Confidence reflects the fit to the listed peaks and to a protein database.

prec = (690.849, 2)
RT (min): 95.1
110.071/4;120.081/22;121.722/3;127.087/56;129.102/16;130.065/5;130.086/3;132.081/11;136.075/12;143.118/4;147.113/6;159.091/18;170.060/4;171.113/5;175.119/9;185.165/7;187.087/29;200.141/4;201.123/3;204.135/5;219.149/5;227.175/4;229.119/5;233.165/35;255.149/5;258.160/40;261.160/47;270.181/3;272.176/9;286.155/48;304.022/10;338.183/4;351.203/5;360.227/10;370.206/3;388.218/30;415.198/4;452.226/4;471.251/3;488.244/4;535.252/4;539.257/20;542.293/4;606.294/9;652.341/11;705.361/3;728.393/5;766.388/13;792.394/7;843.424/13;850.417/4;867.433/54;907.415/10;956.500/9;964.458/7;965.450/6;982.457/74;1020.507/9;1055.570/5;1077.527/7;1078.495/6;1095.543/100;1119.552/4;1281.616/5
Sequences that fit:
* VWLDTNLSNYR 0.99
Modified residues: none
Molecular formula: C62H93N17O19
Theoretical neutral mass: 1379.6834 Da
Explained intensity: 49%
Backbone bonds with an ion: 10 of 10
Protein: Cell shape-determining protein MreC (mreC, A0AAI8QI66)
Protein positions: 122-132
Protein's organism: Helicobacter cinaedi
Precursor neutral mass: 1379.683 Da
Order not shown by the fragments: none
Annotated peaks: 136.075 -> immonium Y, 159.091 -> immonium W, 175.119 -> y1, 201.123 -> int(LS), 229.119 -> int(LD), 258.160 -> a2, 286.155 -> b2, 338.183 -> y2, 415.198 -> int(WLD), 452.226 -> y3, 539.257 -> y4, 652.341 -> y5, 766.388 -> y6, 867.433 -> y7, 964.458 -> y8-H2O, 982.457 -> y8, 1077.527 -> y9-H2O, 1095.543 -> y9, 1281.616 -> y10

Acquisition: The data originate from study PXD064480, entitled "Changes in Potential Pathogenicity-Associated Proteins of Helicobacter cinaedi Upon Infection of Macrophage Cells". Sample from Helicobacter cinaedi CCUG 18818 = ATCC BAA-847. Sample conditions: strain: ATCC BAA-847. Proteins were digested with trypsin. Note that the instrument was Q Exactive HF.